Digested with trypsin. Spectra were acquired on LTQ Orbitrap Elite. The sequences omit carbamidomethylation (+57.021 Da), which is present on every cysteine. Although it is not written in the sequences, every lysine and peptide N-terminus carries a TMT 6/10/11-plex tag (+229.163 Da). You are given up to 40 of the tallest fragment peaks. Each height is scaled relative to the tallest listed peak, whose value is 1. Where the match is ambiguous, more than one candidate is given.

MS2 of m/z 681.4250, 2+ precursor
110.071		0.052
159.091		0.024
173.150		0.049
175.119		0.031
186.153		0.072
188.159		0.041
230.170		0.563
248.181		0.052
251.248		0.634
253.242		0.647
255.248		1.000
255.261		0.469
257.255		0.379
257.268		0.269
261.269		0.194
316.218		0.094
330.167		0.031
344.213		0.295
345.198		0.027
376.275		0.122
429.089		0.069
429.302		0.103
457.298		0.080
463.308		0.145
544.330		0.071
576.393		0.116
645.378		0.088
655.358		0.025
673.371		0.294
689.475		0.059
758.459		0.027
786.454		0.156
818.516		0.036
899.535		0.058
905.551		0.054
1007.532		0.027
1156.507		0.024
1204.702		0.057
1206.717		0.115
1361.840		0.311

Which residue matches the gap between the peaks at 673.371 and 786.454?
The distance between the peaks is 113.083, which fits the residue mass of leucine or isoleucine (L/I), 113.084.

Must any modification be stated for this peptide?
Modifications to report: none.

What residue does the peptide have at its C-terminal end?
Lysine, K.

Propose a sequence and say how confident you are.
NISEIISK [99%]

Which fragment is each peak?
intact tag (230.170), a1 (316.218), internal ISE (330.167), b1 (344.213), y1 (376.275), a2 (429.302), b2 (457.298), y2 (463.308), b3 (544.330), y3 (576.393), a4 (645.378), b4-H2O (655.358), b4 (673.371), y4 (689.475), a5 (758.459), b5 (786.454), y5 (818.516), b6 (899.535), y6 (905.551), parent (1361.840)

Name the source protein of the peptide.
V-type proton ATPase subunit C (ATP6V1C1, A0A3Q2EJK6), residues 120 to 127.

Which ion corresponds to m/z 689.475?
m/z 689.475 corresponds to y4, i.e. the last 4 residues (IISK), charge 1+.

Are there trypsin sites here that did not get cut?
None.